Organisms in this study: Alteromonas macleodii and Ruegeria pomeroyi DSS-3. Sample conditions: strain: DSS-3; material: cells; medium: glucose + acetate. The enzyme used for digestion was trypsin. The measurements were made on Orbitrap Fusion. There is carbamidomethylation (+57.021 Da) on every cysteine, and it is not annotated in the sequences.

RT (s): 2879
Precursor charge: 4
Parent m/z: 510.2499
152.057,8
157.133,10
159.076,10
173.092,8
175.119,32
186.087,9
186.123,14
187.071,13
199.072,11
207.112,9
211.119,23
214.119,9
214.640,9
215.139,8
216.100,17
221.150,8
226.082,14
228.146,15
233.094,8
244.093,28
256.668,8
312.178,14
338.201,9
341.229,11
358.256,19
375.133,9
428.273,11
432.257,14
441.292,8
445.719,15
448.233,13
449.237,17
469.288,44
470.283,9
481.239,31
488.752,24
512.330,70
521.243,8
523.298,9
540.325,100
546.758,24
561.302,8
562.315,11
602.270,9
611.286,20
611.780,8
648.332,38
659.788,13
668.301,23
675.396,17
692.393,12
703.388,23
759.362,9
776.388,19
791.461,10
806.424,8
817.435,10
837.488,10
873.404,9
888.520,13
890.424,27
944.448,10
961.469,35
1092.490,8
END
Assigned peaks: 186.087 [internal-AN], 211.119 [b2-NH3], 226.082 [internal-NE-H2O], 228.146 [b2], 244.093 [internal-NE], 341.229 [b3], 375.133 [internal-NEM], 432.257 [y3], 441.292 [a4], 445.719 [y7²⁺], 469.288 [b4], 481.239 [y8²⁺], 512.330 [a5], 523.298 [b5-NH3], 540.325 [b5], 546.758 [y9²⁺], 561.302 [y4], 602.270 [y10-H2O²⁺], 648.332 [y5], 659.788 [y11-NH3²⁺], 668.301 [y11²⁺], 675.396 [a6], 703.388 [b6], 759.362 [y6-NH3], 776.388 [y6], 817.435 [b7], 873.404 [y7-NH3], 890.424 [y7], 944.448 [y8-NH3], 961.469 [y8]
Suggested sequence: ARIQAYNEMANQSEREK
Reliability: 0.99
Calculated mass: 2036.9698 Da; Error: +0.3 ppm; Backbone bonds with an ion: 13 of 16; Species: Ruegeria pomeroyi; Residues the ladder does not order: A1-R2, R15-K17